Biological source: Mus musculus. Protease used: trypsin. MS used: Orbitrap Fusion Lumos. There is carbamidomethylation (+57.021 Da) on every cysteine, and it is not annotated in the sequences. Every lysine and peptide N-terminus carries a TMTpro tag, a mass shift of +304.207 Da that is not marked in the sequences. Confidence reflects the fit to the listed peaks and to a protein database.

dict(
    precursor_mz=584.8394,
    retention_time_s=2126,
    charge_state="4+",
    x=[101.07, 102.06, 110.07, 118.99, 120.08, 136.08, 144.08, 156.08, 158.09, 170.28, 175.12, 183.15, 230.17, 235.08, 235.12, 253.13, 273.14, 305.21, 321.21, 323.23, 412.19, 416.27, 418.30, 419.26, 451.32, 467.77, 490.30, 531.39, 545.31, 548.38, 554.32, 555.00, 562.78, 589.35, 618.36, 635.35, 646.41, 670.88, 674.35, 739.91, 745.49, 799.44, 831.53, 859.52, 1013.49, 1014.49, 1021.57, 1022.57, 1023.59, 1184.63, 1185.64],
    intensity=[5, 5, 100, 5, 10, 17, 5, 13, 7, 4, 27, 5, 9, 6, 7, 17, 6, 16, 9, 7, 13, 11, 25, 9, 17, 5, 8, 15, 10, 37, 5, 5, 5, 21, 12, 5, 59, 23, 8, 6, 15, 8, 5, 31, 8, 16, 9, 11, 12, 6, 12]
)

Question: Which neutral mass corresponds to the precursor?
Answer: 2335.328 Da, found by subtracting 1.00728 from the m/z and multiplying the difference by 4.

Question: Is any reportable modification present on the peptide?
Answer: No, nothing to report.

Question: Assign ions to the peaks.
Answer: 102.06 immonium E | 110.07 immonium H | 136.08 immonium Y | 158.09 y1-NH3 | 175.12 y1 | 305.21 cleaved tag | 416.27 y4 | 418.30 b1 | 531.39 b2 | 545.31 y5 | 555.00 b9³⁺ | 589.35 y8²⁺ | 646.41 b3 | 670.88 y9²⁺ | 674.35 y6 | 745.49 b4 | 831.53 a5 | 859.52 b5

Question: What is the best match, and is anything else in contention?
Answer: LIDVNHYAKEEVAAR (prob. 99%)

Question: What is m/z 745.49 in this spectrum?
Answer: Ion b4 is the peak at m/z 745.49: the first 4 residues (LIDV), charge 1+.